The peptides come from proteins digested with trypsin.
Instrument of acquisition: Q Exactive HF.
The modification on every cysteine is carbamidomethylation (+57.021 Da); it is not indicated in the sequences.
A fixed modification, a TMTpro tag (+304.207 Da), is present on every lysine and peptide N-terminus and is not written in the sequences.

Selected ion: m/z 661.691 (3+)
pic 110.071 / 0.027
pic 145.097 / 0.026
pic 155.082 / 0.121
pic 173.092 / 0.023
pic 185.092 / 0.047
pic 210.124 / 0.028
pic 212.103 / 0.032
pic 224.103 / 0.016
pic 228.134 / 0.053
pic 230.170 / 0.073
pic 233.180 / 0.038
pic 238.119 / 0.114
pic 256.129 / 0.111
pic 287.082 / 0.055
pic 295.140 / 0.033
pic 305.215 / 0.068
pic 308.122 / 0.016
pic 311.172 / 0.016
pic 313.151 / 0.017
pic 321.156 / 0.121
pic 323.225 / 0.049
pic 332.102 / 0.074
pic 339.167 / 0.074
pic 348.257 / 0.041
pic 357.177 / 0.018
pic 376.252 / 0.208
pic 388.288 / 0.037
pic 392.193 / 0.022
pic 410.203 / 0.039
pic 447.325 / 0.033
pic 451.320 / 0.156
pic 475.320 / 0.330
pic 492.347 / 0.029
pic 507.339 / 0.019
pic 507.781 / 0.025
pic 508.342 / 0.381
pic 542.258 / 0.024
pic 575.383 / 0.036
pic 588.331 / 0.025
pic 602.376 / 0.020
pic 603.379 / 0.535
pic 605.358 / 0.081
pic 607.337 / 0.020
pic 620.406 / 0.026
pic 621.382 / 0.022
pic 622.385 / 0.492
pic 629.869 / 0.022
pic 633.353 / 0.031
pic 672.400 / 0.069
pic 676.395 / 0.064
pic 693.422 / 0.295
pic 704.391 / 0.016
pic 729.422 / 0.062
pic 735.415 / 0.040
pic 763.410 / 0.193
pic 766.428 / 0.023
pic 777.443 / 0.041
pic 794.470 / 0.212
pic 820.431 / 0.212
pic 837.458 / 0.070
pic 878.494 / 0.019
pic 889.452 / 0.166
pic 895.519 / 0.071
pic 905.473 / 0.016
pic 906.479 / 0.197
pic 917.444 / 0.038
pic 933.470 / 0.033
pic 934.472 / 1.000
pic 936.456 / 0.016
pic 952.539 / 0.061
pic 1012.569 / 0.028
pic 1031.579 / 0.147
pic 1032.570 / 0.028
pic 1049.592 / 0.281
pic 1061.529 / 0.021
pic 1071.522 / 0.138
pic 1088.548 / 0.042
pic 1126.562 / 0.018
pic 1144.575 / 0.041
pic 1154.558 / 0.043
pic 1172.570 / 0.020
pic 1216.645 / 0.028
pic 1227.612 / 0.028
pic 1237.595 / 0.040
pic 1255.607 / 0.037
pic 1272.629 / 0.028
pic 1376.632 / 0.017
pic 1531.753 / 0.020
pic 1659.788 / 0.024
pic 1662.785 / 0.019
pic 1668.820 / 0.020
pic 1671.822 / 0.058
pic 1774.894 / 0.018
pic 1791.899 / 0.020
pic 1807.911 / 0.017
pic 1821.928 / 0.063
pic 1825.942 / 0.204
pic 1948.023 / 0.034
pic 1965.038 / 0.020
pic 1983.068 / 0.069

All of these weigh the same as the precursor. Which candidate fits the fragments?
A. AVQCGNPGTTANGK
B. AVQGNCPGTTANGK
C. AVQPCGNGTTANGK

Candidate A: AVQCGNPGTTANGK. Matching the b and y ions to the spectrum gives 15 for A, 13 for B and 11 for C.

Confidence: 99%
Fragment ions:
y1	451.320
y2	508.342
y3	622.385
y4	693.422
y5	794.470
y6	895.519
y7	952.539
y8	1049.592
b1	376.252
b2	475.320
b3	603.379
b4	763.410
b5	820.431
b6	934.472
b8	1088.548
y3-NH3	605.358
y4-NH3	676.395
y5-NH3	777.443
y6-NH3	878.494
y8-H2O	1031.579
y8-NH3	1032.570
b6-NH3	917.444
b8-NH3	1071.522
b9-NH3	1172.570
b10-H2O	1272.629
a1	348.257
a2	447.325
a3	575.383
a4	735.415
a6	906.479
precursor	1983.068
int. TA-CO	145.097
int. PG	155.082
int. TA	173.092
int. NP	212.103
int. VQ	228.134
int. PGT-H2O	238.119
int. PGT	256.129
int. CGN	332.102
int. PGTT	357.177
int. PGTTAN	542.258
cleaved tag	305.215